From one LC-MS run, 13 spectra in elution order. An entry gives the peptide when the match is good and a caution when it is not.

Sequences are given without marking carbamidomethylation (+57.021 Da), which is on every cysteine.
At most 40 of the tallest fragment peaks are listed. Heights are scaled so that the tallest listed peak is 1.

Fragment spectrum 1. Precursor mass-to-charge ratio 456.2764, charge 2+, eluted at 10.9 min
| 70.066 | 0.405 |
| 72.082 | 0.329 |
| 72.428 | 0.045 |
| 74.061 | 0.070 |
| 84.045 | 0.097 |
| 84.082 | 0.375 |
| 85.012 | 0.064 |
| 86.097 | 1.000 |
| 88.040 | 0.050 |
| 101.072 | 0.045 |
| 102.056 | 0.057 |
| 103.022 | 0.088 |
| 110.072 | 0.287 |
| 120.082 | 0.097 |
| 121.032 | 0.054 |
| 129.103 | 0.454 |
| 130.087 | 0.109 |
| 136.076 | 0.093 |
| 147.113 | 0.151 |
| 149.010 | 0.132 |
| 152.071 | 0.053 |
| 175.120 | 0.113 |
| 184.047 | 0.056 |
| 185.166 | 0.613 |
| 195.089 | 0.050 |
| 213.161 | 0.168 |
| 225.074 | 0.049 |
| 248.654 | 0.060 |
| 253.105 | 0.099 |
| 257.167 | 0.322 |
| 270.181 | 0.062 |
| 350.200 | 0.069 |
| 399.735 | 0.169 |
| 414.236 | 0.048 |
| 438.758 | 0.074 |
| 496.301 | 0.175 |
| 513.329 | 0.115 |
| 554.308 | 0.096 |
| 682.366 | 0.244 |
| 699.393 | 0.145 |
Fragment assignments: y1 +R at 175.120 | y4 +PAR(+14.02) at 513.329 | y4^2 at 257.167 | y6 +GE at 699.393 | y6^2 at 350.200 | y7^2 +V at 399.735 | b2 +LV at 213.161 | b3 +G at 270.181 | y4-NH3 at 496.301 | y4-NH3^2 at 248.654 | y6-NH3 at 682.366 | a2 at 185.166 | imm(P) at 70.066 | imm(V) at 72.082 | imm(E-H2O) at 84.045 | imm(L/I) at 86.097 | imm(E) at 102.056
Best candidate: LVGEPAR(+14.02)R
ID confidence: 85%
Chemical formula: C39H70N14O11
Matched intensity: 61%
Bonds covered: 5 of 7

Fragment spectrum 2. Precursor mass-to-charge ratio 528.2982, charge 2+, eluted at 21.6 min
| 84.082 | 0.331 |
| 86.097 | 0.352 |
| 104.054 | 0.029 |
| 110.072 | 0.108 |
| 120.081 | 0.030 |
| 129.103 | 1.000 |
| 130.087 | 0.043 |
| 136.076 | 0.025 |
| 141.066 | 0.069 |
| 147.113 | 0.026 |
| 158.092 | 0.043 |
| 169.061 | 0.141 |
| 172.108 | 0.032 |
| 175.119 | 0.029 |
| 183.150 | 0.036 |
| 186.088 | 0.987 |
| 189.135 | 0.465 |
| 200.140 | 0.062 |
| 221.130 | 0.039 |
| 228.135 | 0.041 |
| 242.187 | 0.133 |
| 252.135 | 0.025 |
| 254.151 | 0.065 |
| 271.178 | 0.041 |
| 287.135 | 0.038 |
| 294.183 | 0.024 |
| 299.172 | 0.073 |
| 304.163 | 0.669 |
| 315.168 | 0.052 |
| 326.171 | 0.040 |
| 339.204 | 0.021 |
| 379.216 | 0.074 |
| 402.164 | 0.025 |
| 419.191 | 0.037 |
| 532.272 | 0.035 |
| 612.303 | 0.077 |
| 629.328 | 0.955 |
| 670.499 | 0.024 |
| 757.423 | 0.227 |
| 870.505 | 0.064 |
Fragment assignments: y1 +R(+14.02) at 189.135 | y2 +D at 304.163 | y3 +D at 419.191 | y4 +L at 532.272 | y5 +P at 629.328 | y5^2 at 315.168 | y6 +K at 757.423 | y6^2 at 379.216 | y7 +I at 870.505 | b2 +AN at 186.088 | b3 +I at 299.172 | y1-NH3 at 172.108 | y2-NH3 at 287.135 | y3-NH3 at 402.164 | y5-NH3 at 612.303 | b2-NH3 at 169.061 | b5-NH3^2 at 254.151 | a2 at 158.092 | a3 at 271.178 | internal NI-CO at 200.140 | internal NI at 228.135 | internal IK at 242.187 | internal PLD at 326.171 | imm(K-NH3) at 84.082 | imm(L/I) at 86.097
Best candidate: ANIKPLDDR(+14.02)
ID confidence: 85%
Other contenders: ANIKPLDD(+14.02)R (confidence 5%)
Chemical formula: C45H78N14O15
Matched intensity: 77%
Bonds covered: 7 of 8
Source protein: Co-chaperonin GroES (groES, Q1PY42)
Protein positions: 2-10
Taxon: Kuenenia stuttgartiensis

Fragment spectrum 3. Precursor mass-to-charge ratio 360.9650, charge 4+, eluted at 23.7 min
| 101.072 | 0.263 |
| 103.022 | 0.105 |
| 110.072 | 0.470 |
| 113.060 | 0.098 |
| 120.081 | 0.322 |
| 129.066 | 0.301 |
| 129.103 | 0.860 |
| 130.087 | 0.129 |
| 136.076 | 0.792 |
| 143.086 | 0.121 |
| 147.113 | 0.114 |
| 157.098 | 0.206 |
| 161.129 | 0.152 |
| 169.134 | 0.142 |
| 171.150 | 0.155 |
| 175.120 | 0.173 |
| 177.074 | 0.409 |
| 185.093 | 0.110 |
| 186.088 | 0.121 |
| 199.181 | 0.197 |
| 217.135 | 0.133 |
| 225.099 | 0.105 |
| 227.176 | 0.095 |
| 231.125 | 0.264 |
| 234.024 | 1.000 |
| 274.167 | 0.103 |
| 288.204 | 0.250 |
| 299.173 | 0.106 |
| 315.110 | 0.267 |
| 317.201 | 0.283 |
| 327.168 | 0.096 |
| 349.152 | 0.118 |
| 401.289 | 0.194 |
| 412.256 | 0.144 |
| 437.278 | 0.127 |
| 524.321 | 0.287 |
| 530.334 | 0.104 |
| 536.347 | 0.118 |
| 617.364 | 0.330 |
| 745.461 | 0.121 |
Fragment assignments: y2 +VR(+14.02) at 288.204 | y3 +L at 401.289 | y4 +E at 530.334 | y5 +S at 617.364 | y6 +K at 745.461 | imm(H) at 110.072 | imm(F) at 120.081
Best candidate: VKHSPFKSELVR(+14.02)
ID confidence: 20%
Other contenders: VKHSPFKSE(+14.02)LVR (confidence 5%)

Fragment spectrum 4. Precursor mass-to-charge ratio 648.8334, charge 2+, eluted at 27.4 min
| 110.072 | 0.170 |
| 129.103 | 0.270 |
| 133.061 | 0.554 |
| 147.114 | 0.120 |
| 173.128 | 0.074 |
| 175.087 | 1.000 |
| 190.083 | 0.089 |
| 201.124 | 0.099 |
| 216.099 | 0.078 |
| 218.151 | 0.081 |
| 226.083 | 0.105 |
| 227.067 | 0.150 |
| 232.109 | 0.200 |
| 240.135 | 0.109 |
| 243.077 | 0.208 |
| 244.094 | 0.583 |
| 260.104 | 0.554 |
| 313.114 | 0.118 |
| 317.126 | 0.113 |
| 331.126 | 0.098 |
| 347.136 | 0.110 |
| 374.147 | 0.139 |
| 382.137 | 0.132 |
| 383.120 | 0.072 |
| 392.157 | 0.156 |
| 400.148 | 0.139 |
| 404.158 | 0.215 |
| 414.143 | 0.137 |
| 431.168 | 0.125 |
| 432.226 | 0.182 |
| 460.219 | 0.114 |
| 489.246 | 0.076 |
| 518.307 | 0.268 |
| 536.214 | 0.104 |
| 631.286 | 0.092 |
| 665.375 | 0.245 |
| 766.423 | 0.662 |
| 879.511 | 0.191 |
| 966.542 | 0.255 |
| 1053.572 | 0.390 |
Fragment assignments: y5 at 518.307 | y6 +F at 665.375 | y7 +T at 766.423 | y8 +I at 879.511 | y9 +S at 966.542 | y10 +S at 1053.572 | b2 +DQ at 244.094 | b3 +S at 331.126 | b2-H2O at 226.083 | b2-NH3 at 227.067 | b3-H2O at 313.114 | b4-H2O at 400.148 | a2 at 216.099
Best candidate: DQSSITFGSGK(+14.02)R
ID confidence: 55%
Other contenders: DQSSITFGSGKR(+14.02) (confidence 35%)
Source protein: YfdX protein (kuste3993, Q1Q417)
Protein positions: 47-58
Taxon: Kuenenia stuttgartiensis

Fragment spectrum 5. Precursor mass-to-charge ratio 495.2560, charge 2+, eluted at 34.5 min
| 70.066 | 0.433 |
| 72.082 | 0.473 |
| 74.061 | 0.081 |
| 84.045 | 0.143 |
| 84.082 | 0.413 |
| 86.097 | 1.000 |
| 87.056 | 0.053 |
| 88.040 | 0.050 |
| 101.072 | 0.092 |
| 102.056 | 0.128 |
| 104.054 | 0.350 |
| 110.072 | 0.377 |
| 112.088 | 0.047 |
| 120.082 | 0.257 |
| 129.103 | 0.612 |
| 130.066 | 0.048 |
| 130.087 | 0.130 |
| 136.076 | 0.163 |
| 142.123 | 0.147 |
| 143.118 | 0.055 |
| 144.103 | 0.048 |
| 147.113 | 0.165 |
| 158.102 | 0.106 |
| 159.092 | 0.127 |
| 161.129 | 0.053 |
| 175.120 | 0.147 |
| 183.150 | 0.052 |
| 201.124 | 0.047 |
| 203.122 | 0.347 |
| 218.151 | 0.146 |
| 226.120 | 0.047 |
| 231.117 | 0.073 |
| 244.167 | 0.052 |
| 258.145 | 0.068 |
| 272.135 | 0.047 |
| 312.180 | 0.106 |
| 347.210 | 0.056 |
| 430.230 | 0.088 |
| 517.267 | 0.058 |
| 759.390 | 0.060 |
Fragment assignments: none made
Best candidate: unknown

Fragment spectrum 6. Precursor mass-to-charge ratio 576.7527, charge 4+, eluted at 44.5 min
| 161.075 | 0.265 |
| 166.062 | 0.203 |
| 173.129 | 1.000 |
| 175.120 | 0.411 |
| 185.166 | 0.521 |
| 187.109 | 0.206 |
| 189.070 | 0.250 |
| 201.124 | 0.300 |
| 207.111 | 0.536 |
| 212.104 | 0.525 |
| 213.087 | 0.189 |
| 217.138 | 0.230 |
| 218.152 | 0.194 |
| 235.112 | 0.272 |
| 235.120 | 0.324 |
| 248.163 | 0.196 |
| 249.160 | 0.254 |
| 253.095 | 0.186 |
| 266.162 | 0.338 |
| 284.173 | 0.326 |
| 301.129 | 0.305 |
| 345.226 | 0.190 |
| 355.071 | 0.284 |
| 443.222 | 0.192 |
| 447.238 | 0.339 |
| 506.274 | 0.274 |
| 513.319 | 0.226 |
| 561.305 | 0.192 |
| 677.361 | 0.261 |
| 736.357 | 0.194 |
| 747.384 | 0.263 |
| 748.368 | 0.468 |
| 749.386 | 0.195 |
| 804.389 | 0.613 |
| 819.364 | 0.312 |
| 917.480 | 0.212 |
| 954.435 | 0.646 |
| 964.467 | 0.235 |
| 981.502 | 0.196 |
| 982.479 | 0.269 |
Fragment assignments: y2 +HK at 284.173 | y3 +Y at 447.238 | y6 +SVN(+0.98) at 748.368 | y7^2 +H at 443.222 | y8 +P at 982.479 | y2-H2O at 266.162 | y8-H2O at 964.467
Best candidate: YPNMHDDFSTNPHSVN(+0.98)YHK
ID confidence: 70%
Other contenders: YPN(+0.98)MHDDFSTNPHSVNYHK (confidence 5%); YPNMHDDFSTN(+0.98)PHSVNYHK (confidence 5%)

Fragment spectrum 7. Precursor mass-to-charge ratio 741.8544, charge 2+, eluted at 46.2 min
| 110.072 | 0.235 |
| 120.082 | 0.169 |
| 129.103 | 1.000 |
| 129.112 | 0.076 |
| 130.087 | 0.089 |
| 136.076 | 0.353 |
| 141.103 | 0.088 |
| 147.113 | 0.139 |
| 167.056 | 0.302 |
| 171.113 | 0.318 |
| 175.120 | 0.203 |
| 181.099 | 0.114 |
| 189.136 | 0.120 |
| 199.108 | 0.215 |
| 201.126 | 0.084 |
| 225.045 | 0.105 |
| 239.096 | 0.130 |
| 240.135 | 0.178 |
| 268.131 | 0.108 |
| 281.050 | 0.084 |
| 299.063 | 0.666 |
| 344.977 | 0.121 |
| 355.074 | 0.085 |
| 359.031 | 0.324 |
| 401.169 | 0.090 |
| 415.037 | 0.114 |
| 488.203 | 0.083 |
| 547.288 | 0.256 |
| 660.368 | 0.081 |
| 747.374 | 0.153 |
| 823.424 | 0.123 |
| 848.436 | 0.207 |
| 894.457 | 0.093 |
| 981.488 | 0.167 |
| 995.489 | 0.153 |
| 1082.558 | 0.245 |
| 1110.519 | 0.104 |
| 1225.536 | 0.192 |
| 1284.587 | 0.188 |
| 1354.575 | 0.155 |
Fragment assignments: y1 +R at 175.120 | y6 at 747.374 | y7 +T at 848.436 | y8 +F at 995.489 | y9 +D at 1110.519 | y10 +D at 1225.536 | y11 +E at 1354.575 | b4 at 488.203 | b2-H2O at 240.135 | imm(F) at 120.082 | imm(R) at 129.112
Best candidate: KEDDFTMQAVE(+14.02)R
ID confidence: 65%
Other contenders: KEDDFTMQAVER(+14.02) (confidence 20%)

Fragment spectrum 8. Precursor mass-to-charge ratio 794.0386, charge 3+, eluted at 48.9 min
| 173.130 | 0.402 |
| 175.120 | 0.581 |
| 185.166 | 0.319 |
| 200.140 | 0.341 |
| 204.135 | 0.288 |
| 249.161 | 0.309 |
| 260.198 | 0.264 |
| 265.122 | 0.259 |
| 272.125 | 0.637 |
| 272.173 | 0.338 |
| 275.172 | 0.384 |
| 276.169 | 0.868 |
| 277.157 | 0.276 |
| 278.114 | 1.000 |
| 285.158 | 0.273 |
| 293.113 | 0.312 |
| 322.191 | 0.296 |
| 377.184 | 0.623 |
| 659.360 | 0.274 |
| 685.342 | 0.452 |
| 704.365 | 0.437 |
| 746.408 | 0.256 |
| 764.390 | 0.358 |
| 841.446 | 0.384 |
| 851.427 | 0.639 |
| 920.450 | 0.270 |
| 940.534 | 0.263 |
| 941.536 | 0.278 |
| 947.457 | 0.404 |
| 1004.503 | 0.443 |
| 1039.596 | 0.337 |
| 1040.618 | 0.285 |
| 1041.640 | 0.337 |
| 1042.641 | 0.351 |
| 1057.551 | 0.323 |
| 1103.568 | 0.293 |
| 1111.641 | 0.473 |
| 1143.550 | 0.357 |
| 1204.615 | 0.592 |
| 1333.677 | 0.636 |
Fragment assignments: y2 +GK at 204.135 | y3 +A at 275.172 | y7 at 704.365 | y8 +F at 851.427 | y10 +YE at 1143.550 | b2 +FK at 276.169 | b6-H2O at 659.360
Best candidate: FKDKGTTGTN(+0.98)GEYEFSNLDAGK
ID confidence: 85%
Chemical formula: C103H154N26O39
Matched intensity: 20%
Bonds covered: 6 of 21
Source protein: Exported protein (KsCSTR_35980, Q1Q6M3)
Protein positions: 60-81
Taxon: Kuenenia stuttgartiensis

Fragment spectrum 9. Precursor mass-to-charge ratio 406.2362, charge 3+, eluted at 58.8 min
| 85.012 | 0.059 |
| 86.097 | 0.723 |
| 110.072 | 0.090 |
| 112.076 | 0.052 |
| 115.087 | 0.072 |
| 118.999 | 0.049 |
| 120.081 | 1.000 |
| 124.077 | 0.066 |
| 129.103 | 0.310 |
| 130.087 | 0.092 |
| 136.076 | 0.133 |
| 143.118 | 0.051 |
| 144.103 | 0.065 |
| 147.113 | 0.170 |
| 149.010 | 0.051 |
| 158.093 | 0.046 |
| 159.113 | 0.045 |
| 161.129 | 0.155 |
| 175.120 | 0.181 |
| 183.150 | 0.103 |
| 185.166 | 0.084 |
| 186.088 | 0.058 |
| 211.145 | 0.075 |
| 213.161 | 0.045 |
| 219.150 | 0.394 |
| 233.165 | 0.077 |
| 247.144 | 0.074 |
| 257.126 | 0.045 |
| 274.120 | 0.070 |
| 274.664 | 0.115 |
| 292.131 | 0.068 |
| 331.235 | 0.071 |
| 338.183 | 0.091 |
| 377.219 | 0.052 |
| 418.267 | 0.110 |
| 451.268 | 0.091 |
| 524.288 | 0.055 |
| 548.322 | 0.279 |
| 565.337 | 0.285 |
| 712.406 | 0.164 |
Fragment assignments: y1 +R at 175.120 | y2 +Y at 338.183 | y3 +L at 451.268 | y4 +P at 548.322 | y4^2 at 274.664 | y1-NH3 at 158.093 | a2 at 115.087 | internal AAN at 257.126 | imm(L/I) at 86.097 | imm(Y) at 136.076
Best candidate: AAANALGVPLYR picked at isotope +1
ID confidence: 80%

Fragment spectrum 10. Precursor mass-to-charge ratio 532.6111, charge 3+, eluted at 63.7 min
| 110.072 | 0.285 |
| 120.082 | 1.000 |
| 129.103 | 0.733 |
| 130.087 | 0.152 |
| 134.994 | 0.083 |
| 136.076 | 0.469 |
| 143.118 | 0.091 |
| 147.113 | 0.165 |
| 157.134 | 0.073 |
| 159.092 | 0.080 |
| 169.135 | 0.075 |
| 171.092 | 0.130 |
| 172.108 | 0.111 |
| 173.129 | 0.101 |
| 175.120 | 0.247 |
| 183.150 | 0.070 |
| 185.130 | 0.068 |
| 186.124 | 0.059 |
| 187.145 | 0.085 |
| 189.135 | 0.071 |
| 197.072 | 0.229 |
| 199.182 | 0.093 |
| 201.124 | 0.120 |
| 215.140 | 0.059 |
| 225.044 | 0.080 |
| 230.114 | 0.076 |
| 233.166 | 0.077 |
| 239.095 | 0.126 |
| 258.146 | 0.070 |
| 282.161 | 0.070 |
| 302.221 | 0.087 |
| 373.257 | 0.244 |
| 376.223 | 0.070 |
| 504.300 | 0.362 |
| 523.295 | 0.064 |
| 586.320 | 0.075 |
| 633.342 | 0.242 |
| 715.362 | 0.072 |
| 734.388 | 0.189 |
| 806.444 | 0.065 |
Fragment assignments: y1 +R(+14.02) at 189.135 | y2 +I at 302.221 | y3 +A at 373.257 | y4 +M at 504.300 | y5 +E at 633.342 | y6 +T at 734.388 | b5 at 586.320 | b6 +E at 715.362 | y1-NH3 at 172.108 | imm(F) at 120.082
Best candidate: KITQDEFTEMAIR(+14.02)
ID confidence: 90%
Chemical formula: C69H114N18O23S
Matched intensity: 37%
Bonds covered: 8 of 12
Source protein: Peptidyl-prolyl cis-trans isomerase ppiD (ppiD, Q1Q206)
Protein positions: 47-59
Taxon: Kuenenia stuttgartiensis

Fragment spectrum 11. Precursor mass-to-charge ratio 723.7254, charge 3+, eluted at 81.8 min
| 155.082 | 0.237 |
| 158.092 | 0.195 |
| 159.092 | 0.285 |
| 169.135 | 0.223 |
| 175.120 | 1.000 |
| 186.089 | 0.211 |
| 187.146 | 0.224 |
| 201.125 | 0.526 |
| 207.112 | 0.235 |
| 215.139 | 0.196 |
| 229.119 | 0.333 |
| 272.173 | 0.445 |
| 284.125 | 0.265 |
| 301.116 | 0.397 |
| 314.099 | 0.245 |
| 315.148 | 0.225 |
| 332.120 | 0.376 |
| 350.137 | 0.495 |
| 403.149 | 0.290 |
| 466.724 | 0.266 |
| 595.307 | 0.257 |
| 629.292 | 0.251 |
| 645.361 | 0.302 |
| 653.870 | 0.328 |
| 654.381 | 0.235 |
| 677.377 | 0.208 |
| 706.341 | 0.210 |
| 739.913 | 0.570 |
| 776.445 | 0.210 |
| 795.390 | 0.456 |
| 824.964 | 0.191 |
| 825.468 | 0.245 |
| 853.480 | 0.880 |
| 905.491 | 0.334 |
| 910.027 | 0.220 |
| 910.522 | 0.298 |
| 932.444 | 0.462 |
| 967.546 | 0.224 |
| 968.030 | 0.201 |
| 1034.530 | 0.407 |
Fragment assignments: y1 +R at 175.120 | y11^2 at 653.870 | y13^2 +TA at 739.913 | y15^2 +GI at 824.964 | y16^2 +G at 853.480 | y17^2 +L at 910.027 | y18^2 +D at 967.546 | b3 +FSD at 350.137 | y1-NH3 at 158.092 | y11-NH3^2 at 645.361 | b3-H2O at 332.120 | a2 at 207.112 | y15^2 isotope at 825.468 | y17^2 isotope at 910.522
Best candidate: FSDLGGITAPPTRPIPLMER picked at isotope +1
ID confidence: 90%
Chemical formula: C97H158N26O28S
Matched intensity: 42%
Bonds covered: 7 of 19
Source protein: Elp3/MiaA/NifB-like radical SAM core domain-containing protein (kustc0634, Q1PVW6)
Protein positions: 180-199
Taxon: Kuenenia stuttgartiensis

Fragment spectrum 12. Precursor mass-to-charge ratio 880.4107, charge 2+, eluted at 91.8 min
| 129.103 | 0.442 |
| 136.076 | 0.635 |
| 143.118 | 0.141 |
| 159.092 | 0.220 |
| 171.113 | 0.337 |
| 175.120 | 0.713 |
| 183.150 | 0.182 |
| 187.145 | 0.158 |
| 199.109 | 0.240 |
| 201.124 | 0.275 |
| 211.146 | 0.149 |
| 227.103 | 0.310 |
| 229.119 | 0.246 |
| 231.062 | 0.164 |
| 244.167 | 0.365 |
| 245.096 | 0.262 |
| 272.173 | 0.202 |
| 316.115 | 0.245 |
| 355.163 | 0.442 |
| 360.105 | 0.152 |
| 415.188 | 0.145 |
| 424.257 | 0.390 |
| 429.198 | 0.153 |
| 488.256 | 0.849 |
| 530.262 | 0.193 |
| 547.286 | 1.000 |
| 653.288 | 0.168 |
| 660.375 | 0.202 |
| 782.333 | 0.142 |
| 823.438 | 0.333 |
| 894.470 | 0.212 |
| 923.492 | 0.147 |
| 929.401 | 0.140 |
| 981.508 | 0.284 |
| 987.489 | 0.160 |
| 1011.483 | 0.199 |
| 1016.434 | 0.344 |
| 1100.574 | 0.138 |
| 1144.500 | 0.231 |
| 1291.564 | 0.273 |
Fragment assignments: y1 +R at 175.120 | y5 at 653.288 | y6 +E at 782.333 | y7 +F at 929.401 | y8 +S at 1016.434 | y9 +Q at 1144.500 | y10 +F at 1291.564 | b2 +LP at 211.146 | a2 at 183.150 | internal PEQ at 355.163
Best candidate: LPEQFQSFESEFDR picked at isotope +1
ID confidence: 99%
Chemical formula: C79H111N19O27
Matched intensity: 24%
Bonds covered: 8 of 13
Source protein: YicC family protein (yicC, Q1Q4T4)
Protein positions: 38-51
Taxon: Kuenenia stuttgartiensis

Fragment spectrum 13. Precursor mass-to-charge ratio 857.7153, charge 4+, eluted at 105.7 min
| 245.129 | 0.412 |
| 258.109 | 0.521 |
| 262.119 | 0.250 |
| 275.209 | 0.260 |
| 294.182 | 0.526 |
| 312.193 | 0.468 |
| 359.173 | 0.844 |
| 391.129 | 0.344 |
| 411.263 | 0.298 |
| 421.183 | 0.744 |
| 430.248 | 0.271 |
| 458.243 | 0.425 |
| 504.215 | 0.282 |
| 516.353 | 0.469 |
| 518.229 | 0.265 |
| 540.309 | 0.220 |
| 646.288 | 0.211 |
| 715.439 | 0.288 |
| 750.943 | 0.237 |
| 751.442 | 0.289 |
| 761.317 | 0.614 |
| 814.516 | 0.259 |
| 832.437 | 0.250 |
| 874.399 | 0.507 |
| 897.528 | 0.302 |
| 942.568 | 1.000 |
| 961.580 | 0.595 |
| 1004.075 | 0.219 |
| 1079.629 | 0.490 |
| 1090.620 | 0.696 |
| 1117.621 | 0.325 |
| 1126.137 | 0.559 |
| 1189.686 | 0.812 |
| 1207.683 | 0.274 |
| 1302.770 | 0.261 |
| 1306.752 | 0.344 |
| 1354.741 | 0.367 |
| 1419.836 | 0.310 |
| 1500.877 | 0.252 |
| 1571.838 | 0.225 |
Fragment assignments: y2 +KK at 275.209 | y5 +AGI at 516.353 | y9 at 942.568 | y10 +H at 1079.629 | y11 +Q at 1207.683 | y12 +V at 1306.752 | y13 +L at 1419.836 | y16^2 +FNL at 897.528 | y18^2 +NV at 1004.075 | y20^2 +PF at 1126.137 | b3 +DAA at 258.109 | b5 +LM(+15.99) at 518.229 | b7 +GA at 646.288 | b8 +D at 761.317 | b9 +I at 874.399 | y20-NH3^2 at 1117.621 | internal PF at 245.129 | internal FN at 262.119 | internal TIP-H2O at 294.182 | internal TIP at 312.193 | internal PFN at 359.173 | internal M(+15.99)GAD at 391.129 | internal PFNV at 458.243
Best candidate: DAALM(+15.99)GADISTIPFNVFNLLVQHPLTDAGIKK picked at isotope +2
ID confidence: 90%
Chemical formula: C155H249N39O46S
Matched intensity: 61%
Bonds covered: 15 of 31
Source protein: Probable transaldolase (fsaA, Q1Q794)
Protein positions: 173-204
Taxon: Kuenenia stuttgartiensis

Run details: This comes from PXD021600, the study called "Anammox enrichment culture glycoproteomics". Species listed for the study: Candidatus Kuenenia stuttgartensis and Candidatus Brocadia sapporoensis. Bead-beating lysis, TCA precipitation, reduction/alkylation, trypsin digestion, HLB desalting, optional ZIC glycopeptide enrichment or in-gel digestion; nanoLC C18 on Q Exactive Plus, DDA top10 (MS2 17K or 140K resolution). The enzyme used for digestion was trypsin. Tandem mass spectra were obtained by HCD.